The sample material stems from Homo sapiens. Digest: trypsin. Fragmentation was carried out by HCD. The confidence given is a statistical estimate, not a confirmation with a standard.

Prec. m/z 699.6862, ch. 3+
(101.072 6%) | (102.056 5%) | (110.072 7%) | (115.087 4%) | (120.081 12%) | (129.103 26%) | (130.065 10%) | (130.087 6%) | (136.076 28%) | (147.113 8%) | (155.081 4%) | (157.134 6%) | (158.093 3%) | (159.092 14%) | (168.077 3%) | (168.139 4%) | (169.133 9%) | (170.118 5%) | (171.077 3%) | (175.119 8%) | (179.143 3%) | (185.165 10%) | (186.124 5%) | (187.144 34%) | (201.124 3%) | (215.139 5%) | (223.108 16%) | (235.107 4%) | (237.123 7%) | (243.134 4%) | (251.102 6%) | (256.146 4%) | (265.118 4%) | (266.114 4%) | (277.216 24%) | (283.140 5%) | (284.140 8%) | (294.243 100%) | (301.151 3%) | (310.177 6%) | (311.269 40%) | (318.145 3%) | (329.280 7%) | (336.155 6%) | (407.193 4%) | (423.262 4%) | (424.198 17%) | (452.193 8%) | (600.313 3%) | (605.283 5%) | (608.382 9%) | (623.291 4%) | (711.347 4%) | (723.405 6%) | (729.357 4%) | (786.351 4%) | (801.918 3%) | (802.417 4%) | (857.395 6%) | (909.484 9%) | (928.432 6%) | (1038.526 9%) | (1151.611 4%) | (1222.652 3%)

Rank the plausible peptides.
QGPWATYAAIEWDGKIYK (99%)

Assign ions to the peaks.
a1	101.072
immonium E	102.056
y1-H2O	129.103
y1-NH3	130.087
immonium Y	136.076
y1	147.113
a2	158.093
immonium W	159.092
b2-H2O	168.077
b3-NH3	266.114
b3	283.140
internal DGK	301.151
y2	310.177
internal ATY-H2O	318.145
internal ATY	336.155
internal ATYA	407.193
y3	423.262
b4-NH3	452.193
y5	608.382
b6-H2O	623.291
y6	723.405
b7-H2O	786.351
b8-H2O	857.395
y7	909.484
b9-H2O	928.432
y8	1038.526
y9	1151.611
y10	1222.652

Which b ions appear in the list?
b3.

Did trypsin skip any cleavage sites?
1, located after K15.

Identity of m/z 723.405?
m/z 723.405 is y6: the last 6 residues (DGKIYK), charge 1+.